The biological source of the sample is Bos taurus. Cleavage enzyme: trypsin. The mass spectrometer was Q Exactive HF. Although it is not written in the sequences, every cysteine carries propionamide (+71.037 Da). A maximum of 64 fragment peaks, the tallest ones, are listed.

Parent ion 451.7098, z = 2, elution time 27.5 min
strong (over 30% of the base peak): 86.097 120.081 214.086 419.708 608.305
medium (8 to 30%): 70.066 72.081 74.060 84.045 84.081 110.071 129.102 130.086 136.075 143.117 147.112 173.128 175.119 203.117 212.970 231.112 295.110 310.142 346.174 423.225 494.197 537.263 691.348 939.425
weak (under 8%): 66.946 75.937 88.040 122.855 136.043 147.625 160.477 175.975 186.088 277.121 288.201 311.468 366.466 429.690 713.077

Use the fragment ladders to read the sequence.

With a charge of 2+, the precursor at m/z 451.7098 amounts to 901.405 Da as a neutral molecule.

y-ion series, C-terminus onward, starting at 19.018 (water plus a proton):
y1 147.112: +128.094 = K
y2 310.142: +163.030 = M(+31.99)
y3 423.225: +113.083 = L/I
y4 537.263: +114.038 = N
y5 608.305: +71.042 = A
Delta mass, final y ion to intact peptide (MH+): 294.11 = a gap that may be F + M(+15.99), or M + Y (this step gives no order)

Together the steps give [gap 294.11]ANLM(diox)K, with each open stretch written as its mass. Each L may be isoleucine.

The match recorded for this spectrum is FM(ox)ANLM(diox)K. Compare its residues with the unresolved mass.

FM(ox) accounts for the 294.11 gap (calc. 294.104).
Its calculated mass is 901.404 Da, and the precursor gives 901.405.

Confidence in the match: probable
What each peak is:
120.081	immonium F
608.305	y5
86.097	immonium L/I
419.708	precursor-CH4SO++
147.112	y1
129.102	y1-H2O
310.142	y2
295.110	b2
84.081	immonium K-NH3
130.086	y1-NH3
423.225	y3
537.263	y4
231.112	b2-CH4SO